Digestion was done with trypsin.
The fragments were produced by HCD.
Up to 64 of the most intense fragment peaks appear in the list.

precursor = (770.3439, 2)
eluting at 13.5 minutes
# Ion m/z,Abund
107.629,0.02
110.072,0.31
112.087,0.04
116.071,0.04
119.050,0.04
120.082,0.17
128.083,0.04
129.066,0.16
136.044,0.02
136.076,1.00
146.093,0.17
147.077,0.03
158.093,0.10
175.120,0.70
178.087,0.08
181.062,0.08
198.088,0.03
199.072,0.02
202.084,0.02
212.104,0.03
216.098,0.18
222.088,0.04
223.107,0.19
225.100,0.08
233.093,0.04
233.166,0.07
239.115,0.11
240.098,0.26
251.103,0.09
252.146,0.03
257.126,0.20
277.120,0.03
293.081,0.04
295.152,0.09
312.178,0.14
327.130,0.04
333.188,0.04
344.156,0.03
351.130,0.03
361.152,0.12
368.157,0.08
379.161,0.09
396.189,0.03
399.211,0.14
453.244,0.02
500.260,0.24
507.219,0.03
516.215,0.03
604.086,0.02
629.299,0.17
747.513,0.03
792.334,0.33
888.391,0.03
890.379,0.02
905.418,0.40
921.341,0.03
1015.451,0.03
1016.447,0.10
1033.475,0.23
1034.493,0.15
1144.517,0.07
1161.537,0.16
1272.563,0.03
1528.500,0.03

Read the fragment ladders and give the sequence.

A neutral mass of 1538.673 Da follows from the precursor at m/z 770.3439 with charge 2+.

Beginning at water plus a proton (19.018), read the y ions from the C-terminus:
y1 175.120: +156.102 = R
y2 312.178: +137.058 = H
y3 399.211: +87.033 = S
y4 500.260: +101.049 = T
y5 629.299: +129.039 = E
y6 792.334: +163.035 = M(+31.99)
y7 905.418: +113.084 = L/I
y8 1033.475: +128.057 = Q
y9 1161.537: +128.062 = Q
Step from the final y ion to the whole peptide (MH+): 378.14 = residues left unassigned

Here is the b series, read from the N-terminus and starting from a proton (1.007):
b2 251.103: +250.096 = possibly C + F, or S + Y (order not shown)
b3 379.161: +128.058 = Q
b4 507.219: +128.058 = Q

That gives <gap 250.096>QQQLM(diox)ETSHR; these steps do not settle the rest. L is written for L/I.

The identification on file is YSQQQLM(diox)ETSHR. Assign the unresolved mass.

250.096: YS, 250.095 by calculation
Calculated mass 1538.678 Da; observed 1538.673 Da.

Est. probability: 0.90
Fragment matches: 136.076 = Imm-Y; 175.120 = y1; 905.418 = y7; 792.334 = y6; 110.072 = Imm-H; 500.260 = y4; 1033.475 = y8; 257.126 = internal QQ; 223.107 = a2; 216.098 = internal SQ; 629.299 = y5; 1161.537 = y9; 312.178 = y2; 399.211 = y3; 361.152 = b3-H2O; 1016.447 = y8-NH3; 158.093 = y1-NH3; 251.103 = b2; 295.152 = y2-NH3; 379.161 = b3; 225.100 = internal SH; 1144.517 = y9-NH3; 233.093 = b2-H2O; 112.087 = Imm-R-NH3; 293.081 = internal M(diox)E; 198.088 = internal SQ-H2O; 277.120 = internal LM(diox); 507.219 = b4; 1272.563 = y10-NH3; 888.391 = y7-NH3; 344.156 = internal SQQ